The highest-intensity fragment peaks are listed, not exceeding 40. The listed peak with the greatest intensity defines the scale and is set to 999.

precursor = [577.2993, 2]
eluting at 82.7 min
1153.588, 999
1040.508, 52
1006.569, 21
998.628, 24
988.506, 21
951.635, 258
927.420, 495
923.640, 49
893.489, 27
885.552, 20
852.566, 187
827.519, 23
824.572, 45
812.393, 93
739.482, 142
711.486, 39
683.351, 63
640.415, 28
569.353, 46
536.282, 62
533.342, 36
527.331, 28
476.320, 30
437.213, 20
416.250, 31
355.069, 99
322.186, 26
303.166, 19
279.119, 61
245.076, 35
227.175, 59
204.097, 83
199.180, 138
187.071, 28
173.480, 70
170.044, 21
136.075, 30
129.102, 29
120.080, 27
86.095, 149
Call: LIDEFVDRF (99%)
Modified residues: none
Precursor error: +2.2 ppm
Matched intensity: 59%
Bonds covered: 8 of 8
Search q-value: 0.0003
Order taken from the database: none
Marked peaks: [(1153.588, "precursor"), (927.420, "y7"), (86.095, "immonium L/I"), (199.180, "a2"), (812.393, "y6"), (683.351, "y5"), (536.282, "y4"), (227.175, "b2"), (1040.508, "y8"), (120.080, "immonium F"), (322.186, "y2"), (988.506, "b8"), (437.213, "y3")]
Apparently also in the isolation window: GVLTRLVLVNA [z=2] - y2 204.097, y3 303.166, y4 416.250, b5 527.331, b6 640.415, b7 739.482, b8 852.566, y8 885.552, b9 951.635, y9 998.628

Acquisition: The sample derives from Homo sapiens. Sample details: run type: fraction series; strain: SK-N-MC expressing HLA-A*02:01; material: cells; health: Ewing sarcoma; treatment: untreated; extract: HLA class I peptides (bb7.2 immunoprecipitation); fraction: 1. The analysis was done without digesting the sample with a protease. What were the spectra measured on? Orbitrap Fusion.